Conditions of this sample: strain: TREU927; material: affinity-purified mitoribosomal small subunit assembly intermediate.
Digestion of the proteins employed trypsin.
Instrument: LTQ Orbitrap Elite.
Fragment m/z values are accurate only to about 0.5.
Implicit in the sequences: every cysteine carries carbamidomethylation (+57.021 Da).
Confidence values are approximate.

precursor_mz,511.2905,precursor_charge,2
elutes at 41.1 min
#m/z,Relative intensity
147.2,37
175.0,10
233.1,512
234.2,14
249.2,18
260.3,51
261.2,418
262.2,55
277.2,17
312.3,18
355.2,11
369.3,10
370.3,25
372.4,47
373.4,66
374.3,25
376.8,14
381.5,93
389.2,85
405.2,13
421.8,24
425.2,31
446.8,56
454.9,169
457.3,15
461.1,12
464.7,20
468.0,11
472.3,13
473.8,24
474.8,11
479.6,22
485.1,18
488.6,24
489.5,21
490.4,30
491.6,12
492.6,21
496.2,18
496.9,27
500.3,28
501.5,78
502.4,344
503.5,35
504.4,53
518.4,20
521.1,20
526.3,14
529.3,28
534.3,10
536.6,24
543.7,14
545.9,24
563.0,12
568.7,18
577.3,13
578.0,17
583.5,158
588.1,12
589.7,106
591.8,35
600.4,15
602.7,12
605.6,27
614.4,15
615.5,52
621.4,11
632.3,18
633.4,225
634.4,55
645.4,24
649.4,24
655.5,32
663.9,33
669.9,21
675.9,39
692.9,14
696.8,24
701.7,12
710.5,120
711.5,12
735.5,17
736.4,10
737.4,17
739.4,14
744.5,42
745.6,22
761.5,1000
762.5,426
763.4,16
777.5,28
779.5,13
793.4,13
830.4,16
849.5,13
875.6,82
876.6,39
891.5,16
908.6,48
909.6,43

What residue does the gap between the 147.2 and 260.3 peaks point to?
Measured gap 113.1 versus residue mass 113.1: a match to leucine or isoleucine (L/I).

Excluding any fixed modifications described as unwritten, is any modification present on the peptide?
The answer is no.

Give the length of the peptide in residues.
Residues: 8.

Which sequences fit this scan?
LFQEMILK
Match confidence: 0.99

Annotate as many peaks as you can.
761.5: y6 | 233.1: a2 | 261.2: b2 | 502.4: p-18^2 | 633.4: y5 | 454.9: y7^2 | 381.5: y6^2 | 389.2: b3 | 875.6: b7 | 373.4: y3 | 634.4: y5 isotope | 504.4: y4 | 615.5: y5-18 | 260.3: y2 | 908.6: y7 | 876.6: b7 isotope | 147.2: y1 | 500.3: b4-18 | 649.4: b5